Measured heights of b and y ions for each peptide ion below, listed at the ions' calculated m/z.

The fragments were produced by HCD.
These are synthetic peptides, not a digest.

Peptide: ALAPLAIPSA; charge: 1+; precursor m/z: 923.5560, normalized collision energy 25
[256.166,1] = b(3)
[274.140,7] = y(3)
[353.218,5] = b(4)
[387.224,5] = y(4)
[466.302,20] = b(5)
[537.340,64] = b(6)
[650.424,100] = b(7)
[668.398,11] = y(7)
[739.435,2] = y(8)
[747.476,2] = b(8)

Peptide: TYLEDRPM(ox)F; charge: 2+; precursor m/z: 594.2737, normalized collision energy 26
[166.086,2] = y(1)
[265.118,53] = b(2)
[378.202,10] = b(3)
[410.174,5] = y(3)
[462.218,11] = y(7)^2
[507.245,3] = b(4)
[511.734,3] = b(8)^2
[543.750,6] = y(8)^2
[566.276,3] = y(4)
[681.302,20] = y(5)
[778.373,4] = b(6)
[810.345,49] = y(6)
[923.429,100] = y(7)
[1022.461,1] = b(8)
[1086.492,3] = y(8)

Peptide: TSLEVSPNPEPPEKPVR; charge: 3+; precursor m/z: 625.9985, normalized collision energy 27
[175.119,2] = y(1)
[189.087,18] = b(2)
[274.187,2] = y(2)
[302.171,9] = b(3)
[363.219,2] = y(6)^2
[371.240,4] = y(3)
[411.745,42] = y(7)^2
[431.214,26] = b(4)
[499.335,4] = y(4)
[524.793,32] = y(9)^2
[530.282,9] = b(5)
[581.814,11] = y(10)^2
[617.314,5] = b(6)
[630.341,87] = y(11)^2
[673.857,100] = y(12)^2
[723.391,46] = y(13)^2
[725.430,5] = y(6)
[787.912,35] = y(14)^2
[822.483,46] = y(7)
[828.410,4] = b(8)
[844.454,16] = y(15)^2
[887.970,2] = y(16)^2
[951.526,2] = y(8)
[1048.579,16] = y(9)
[1054.505,2] = b(10)
[1162.621,2] = y(10)
[1259.674,2] = y(11)

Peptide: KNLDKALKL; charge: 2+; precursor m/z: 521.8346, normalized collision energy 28
[132.102,4] = y(1)
[243.145,4] = b(2)
[260.197,27] = y(2)
[356.229,4] = b(3)
[373.281,5] = y(3)
[392.240,3] = b(7)^2
[444.318,5] = y(4)
[456.287,100] = b(8)^2
[457.787,8] = y(8)^2
[471.256,14] = b(4)
[572.413,13] = y(5)
[599.351,6] = b(5)
[670.388,6] = b(6)
[687.440,10] = y(6)
[783.472,47] = b(7)
[800.524,22] = y(7)
[914.567,45] = y(8)

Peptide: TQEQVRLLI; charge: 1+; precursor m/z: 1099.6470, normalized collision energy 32
[230.114,49] = b(2)
[359.156,28] = b(3)
[487.215,60] = b(4)
[514.371,18] = y(4)
[586.283,38] = b(5)
[613.440,18] = y(5)
[741.498,100] = y(6)
[742.384,87] = b(6)
[855.468,21] = b(7)
[870.541,13] = y(7)
[968.552,77] = b(8)
[998.599,12] = y(8)